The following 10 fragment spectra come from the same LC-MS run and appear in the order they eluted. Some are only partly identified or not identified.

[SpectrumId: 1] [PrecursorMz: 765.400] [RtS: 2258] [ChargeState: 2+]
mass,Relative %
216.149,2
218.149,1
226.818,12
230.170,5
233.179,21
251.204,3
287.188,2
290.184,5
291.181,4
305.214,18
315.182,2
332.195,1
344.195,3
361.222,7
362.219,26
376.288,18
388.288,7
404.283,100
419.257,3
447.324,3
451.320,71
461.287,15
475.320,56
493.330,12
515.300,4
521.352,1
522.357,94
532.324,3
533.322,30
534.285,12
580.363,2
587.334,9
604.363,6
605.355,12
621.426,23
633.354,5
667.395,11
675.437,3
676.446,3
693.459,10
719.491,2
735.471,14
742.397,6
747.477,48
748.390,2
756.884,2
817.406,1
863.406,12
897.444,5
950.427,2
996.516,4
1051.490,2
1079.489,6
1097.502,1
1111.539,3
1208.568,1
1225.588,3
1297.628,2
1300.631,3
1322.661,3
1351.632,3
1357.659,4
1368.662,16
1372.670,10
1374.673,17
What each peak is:
tag ion	305.214
b1	419.257
y1	451.320
b2	534.285
y2	580.363
a3	605.355
b3	633.354
y3	667.395
prec-NH3++	756.884
b5	863.406
y5	897.444
y6	996.516
a7	1051.490
b7	1079.489
y7	1111.539
Candidate: [+304.2071]-NDVS[+27.9949]DSEK[+304.2071]
Probability: 90%
Runners-up: -
Calculated mass: 1528.7866 Da

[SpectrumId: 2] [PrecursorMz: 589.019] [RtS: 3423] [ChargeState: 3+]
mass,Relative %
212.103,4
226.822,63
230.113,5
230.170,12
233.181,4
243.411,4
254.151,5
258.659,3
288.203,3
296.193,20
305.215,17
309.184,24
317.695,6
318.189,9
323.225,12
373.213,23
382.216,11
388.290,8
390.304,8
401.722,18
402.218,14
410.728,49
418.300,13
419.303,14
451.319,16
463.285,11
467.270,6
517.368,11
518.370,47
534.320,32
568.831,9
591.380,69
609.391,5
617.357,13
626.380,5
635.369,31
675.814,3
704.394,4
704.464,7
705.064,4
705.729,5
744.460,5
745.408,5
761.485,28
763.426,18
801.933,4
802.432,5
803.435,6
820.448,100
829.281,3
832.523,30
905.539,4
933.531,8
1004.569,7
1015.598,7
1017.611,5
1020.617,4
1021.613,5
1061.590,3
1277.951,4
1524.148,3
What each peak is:
int(TQ-H2O)	212.103
int(TQ)	230.113
int(IGT[-18.0106])	254.151
y3++	296.193
tag ion	305.215
y1	451.319
b2	463.285
b3	534.320
y3	591.380
b4-H2O	617.357
b4	635.369
y4	704.464
y5-NH3	744.460
y5	761.485
b5	763.426
b6-H2O	802.432
b6	820.448
y6	832.523
a7	905.539
b7	933.531
b8	1004.569
b9	1061.590
Candidate: [+304.2071]-GTATQGIAGIGT[-18.0106]K[+304.2071]
Probability: 85%
Runners-up: -
Calculated mass: 1764.0391 Da; Protein: Hypothetical abductin-like protein (Bd0834, Q6MPL5); Species: Bdellovibrio bacteriovorus

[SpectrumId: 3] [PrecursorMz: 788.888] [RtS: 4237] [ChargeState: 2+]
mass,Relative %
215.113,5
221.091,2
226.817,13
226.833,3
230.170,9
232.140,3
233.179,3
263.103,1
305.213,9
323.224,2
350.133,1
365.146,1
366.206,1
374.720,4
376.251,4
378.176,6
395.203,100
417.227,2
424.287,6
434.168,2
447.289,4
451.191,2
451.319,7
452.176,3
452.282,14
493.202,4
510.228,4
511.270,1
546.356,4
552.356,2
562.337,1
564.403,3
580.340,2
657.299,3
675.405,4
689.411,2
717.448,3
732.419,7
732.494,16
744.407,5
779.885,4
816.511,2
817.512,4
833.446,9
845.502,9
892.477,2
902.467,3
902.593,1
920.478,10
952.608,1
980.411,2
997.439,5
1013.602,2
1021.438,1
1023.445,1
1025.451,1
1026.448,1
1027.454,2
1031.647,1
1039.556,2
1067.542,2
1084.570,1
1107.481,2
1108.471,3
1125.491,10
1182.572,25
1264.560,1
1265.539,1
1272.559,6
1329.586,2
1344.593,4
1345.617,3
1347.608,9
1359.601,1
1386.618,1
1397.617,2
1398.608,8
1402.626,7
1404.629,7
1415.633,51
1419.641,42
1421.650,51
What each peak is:
y2-NH3	215.113
y2	232.140
tag ion	305.213
int(SFD)	350.133
y3-NH3	378.176
y3	395.203
a1	424.287
b1	452.282
y4-NH3	493.202
y4	510.228
b2	580.340
y5	657.299
prec-H2O++	779.885
b5	833.446
a6	892.477
b6-H2O	902.467
b6	920.478
y9-NH3	980.411
y9	997.439
a7	1039.556
b7	1067.542
y10-H2O	1107.481
y10-NH3	1108.471
y10	1125.491
b8	1182.572
Candidate: [+304.2071]-FQD[-18.0106]VGSFDYGR
Probability: 85%
Runners-up: -
Calculated mass: 1575.7642 Da

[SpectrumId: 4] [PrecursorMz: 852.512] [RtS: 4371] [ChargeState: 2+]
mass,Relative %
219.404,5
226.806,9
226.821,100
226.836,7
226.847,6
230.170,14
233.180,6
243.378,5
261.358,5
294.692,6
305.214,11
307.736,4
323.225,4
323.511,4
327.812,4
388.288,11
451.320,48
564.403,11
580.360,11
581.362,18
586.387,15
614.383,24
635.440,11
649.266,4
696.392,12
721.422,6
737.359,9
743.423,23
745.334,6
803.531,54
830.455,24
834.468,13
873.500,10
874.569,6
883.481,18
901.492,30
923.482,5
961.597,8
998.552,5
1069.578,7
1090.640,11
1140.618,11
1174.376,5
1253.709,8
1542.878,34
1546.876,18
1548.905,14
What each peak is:
tag ion	305.214
y1	451.320
y2	564.403
a3	586.387
b3	614.383
y3	635.440
b4	743.423
y5	803.531
b5	830.455
a6	873.500
y6	874.569
b6-H2O	883.481
b6	901.492
y7	961.597
b7	998.552
b8	1069.578
y8	1090.640
b9	1140.618
b10	1253.709
Candidate: [+304.2071]-D[-18.0106]LVESAPAALK[+304.2071]
Probability: 85%
Runners-up: -
Calculated mass: 1703.0115 Da

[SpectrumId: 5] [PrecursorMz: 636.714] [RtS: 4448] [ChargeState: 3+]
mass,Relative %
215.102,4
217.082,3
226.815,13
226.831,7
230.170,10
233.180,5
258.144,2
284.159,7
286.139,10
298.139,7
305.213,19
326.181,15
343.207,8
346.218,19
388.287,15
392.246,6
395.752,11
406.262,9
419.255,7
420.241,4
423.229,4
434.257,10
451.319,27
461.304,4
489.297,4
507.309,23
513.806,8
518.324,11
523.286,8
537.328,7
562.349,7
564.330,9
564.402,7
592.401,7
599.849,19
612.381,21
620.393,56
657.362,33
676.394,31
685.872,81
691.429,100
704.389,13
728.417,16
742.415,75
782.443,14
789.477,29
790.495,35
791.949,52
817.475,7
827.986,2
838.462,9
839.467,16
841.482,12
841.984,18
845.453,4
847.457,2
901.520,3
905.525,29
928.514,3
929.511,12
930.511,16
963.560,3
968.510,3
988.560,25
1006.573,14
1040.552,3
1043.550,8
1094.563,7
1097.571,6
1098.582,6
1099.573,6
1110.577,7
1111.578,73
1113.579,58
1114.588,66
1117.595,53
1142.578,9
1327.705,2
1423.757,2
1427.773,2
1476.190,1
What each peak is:
int(AVD)	286.139
tag ion	305.213
b1	406.262
y1	451.319
b2-H2O	489.297
b2	507.309
y2-NH3	562.349
a3	592.401
b3	620.393
y3	676.394
b4	691.429
y4	789.477
b5	790.495
b6	905.525
b7-H2O	988.560
b7	1006.573
Candidate: [+304.2071]-TTIAVDTIIN[-17.0265]QK[+304.2071]
Probability: 50%
Runners-up: [+304.2071]-TTIAVDTIINQ[-17.0265]K[+304.2071] (prob. 25%)
The peaks do not settle the modification site.

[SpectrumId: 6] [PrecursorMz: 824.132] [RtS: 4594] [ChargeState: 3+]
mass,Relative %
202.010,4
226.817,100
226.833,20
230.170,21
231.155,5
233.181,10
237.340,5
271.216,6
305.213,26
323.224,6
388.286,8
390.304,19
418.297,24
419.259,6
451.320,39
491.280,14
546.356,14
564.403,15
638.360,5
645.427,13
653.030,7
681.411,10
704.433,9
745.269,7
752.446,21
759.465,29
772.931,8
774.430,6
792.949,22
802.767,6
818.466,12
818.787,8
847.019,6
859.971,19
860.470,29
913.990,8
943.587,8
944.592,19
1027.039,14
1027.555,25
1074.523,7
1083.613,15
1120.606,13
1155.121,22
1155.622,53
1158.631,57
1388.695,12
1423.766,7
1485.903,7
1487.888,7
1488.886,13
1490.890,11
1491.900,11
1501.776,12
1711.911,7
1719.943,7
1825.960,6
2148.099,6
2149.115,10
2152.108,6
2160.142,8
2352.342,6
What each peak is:
tag ion	305.213
a1	390.304
b1	418.297
y1	451.320
b3	546.356
b4	645.427
y3	681.411
y4	752.446
b5	759.465
y17++	1027.039
y10	1388.695
y11	1501.776
y13	1711.911
y14	1825.960
Candidate: [+304.2071]-IGAVNPILSQGNIDATEK[+304.2071] plus a sodium ion in place of a proton (+21.982 Da), site not determined
Probability: 90%
Runners-up: -
Protein: Flagellar hook protein FlgE (flgE, Q6MHY9); Species: Bdellovibrio bacteriovorus

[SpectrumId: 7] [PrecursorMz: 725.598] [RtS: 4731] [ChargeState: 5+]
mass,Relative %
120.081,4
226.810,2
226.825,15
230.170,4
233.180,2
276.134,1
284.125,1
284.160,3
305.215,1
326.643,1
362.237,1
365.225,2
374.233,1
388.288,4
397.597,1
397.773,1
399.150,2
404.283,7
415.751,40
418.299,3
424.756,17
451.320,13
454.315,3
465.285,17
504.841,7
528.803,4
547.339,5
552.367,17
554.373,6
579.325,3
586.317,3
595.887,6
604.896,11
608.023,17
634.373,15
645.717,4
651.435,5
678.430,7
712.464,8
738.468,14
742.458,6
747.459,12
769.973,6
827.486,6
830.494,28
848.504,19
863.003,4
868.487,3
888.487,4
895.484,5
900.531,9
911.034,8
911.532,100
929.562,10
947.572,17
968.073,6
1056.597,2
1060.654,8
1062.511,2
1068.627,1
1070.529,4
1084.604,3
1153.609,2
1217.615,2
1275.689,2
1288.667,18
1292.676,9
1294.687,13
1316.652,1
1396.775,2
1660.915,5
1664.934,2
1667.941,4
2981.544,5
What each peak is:
imm. F	120.081
tag ion	305.215
b1	362.237
b2++	397.773
y1	451.320
b3++	454.315
b4++	504.841
b5++	554.373
b6-H2O++	595.887
b6++	604.896
b7++	678.430
b8++	742.458
y16++	1070.529
Candidate: [+304.2071]-GK[+304.2071]LTVTFQPEN[+0.9840]GGETITHEVYNFK[+304.2071] selected as M+1
Probability: 65%
Runners-up: [+304.2071]-GK[+304.2071]LTVTFQPENGGETITHEVYN[+0.9840]FK[+304.2071] selected as M+1 (prob. 20%)
Protein: Isocitrate dehydrogenase [NADP] (icdA, Q6MH39); Species: Bdellovibrio bacteriovorus

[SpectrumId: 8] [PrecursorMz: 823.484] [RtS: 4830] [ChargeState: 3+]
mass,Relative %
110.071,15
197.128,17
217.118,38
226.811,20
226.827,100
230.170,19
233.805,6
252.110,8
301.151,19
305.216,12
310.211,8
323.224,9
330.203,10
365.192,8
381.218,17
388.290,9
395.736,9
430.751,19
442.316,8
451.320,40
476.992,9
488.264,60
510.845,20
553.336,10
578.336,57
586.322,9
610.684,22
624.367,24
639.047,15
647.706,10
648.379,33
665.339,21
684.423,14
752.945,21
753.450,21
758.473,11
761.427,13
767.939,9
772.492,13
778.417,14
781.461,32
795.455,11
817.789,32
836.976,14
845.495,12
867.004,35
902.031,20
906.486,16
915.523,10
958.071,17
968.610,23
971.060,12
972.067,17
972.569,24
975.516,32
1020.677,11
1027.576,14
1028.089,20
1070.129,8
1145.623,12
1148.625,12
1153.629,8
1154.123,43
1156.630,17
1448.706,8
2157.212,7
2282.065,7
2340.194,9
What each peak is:
imm. H	110.071
y2	217.118
tag ion	305.216
int(IPV)	310.211
y3	330.203
b4++	381.218
b5++	430.751
b6++	488.264
b2	553.336
b8++	586.322
b3	624.367
int(PVK[+304.2071]E)	758.473
b4	761.427
int(K[+304.2071]EPI)	772.492
b10++	867.004
b11++	915.523
int(PVK[+304.2071]EPI)	968.610
b12++	972.067
b12++ isotope	972.569
b6	975.516
b14++	1070.129
b8-H2O	1153.629
Candidate: [+304.2071]-TFAHVDPVK[+304.2071]EPIPVIPT
Probability: 99%
Runners-up: -
Calculated mass: 2467.4336 Da

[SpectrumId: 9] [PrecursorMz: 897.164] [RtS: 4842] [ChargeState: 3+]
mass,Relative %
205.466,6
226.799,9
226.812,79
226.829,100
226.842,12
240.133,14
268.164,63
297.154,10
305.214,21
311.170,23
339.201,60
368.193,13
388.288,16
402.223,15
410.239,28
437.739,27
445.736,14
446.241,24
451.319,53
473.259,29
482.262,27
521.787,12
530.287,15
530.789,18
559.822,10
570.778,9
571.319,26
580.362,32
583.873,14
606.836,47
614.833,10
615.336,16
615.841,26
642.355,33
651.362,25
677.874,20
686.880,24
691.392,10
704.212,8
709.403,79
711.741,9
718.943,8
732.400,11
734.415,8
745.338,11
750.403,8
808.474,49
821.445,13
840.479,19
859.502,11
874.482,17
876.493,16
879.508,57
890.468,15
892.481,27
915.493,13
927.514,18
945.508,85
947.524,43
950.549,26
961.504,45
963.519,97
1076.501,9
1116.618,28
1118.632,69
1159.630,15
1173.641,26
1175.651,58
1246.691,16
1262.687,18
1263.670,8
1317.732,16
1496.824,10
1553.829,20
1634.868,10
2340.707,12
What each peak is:
int(AAP)	240.133
int(APV)	268.164
int(AAGP)	297.154
tag ion	305.214
int(AAAP)	311.170
int(AAPV)	339.201
int(PVAAA)	410.239
y1	451.319
y8++	559.822
y2	580.362
y10-NH3++	615.336
y3-H2O	691.392
y3	709.403
b4-H2O	732.400
b4	750.403
y4	808.474
b5	821.445
b6-H2O	874.482
y5	879.508
b6	892.481
b7-H2O	945.508
y6	950.549
b7	963.519
y8	1118.632
b9	1159.630
y9	1175.651
y10	1246.691
y11	1317.732
b14-H2O	1496.824
b15-H2O	1553.829
Candidate: [+304.2071]-W[+15.9949]GVSAAAPVAAAAAGPAAAVEEK[+304.2071]
Probability: 70%
Runners-up: -

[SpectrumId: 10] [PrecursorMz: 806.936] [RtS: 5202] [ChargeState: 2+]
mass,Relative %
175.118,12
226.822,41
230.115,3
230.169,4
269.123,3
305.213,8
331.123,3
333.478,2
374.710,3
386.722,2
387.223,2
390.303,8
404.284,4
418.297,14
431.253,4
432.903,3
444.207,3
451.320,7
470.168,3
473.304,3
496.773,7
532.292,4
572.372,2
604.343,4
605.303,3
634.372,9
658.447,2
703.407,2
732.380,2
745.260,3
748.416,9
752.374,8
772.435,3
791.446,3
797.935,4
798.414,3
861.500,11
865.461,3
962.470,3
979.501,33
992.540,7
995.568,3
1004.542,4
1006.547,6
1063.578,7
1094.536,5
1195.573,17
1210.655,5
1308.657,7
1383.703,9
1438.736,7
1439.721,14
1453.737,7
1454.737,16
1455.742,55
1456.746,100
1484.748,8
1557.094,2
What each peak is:
y1	175.118
tag ion	305.213
int(TDN)	331.123
a1	390.303
b1	418.297
int(TDNL)	444.207
y4-H2O	532.292
b3	634.372
b4	748.416
y6	752.374
prec-H2O++	797.935
prec-NH3++	798.414
b5	861.500
y7	865.461
y8-NH3	962.470
y8	979.501
b6	992.540
b7	1063.578
y9	1094.536
y10	1195.573
b8	1210.655
Candidate: [+304.2071]-LTDNLMAFVER
Probability: 99%
Runners-up: -
Calculated mass: 1611.8615 Da

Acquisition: enzyme=trypsin. Instrument: Orbitrap Fusion Lumos.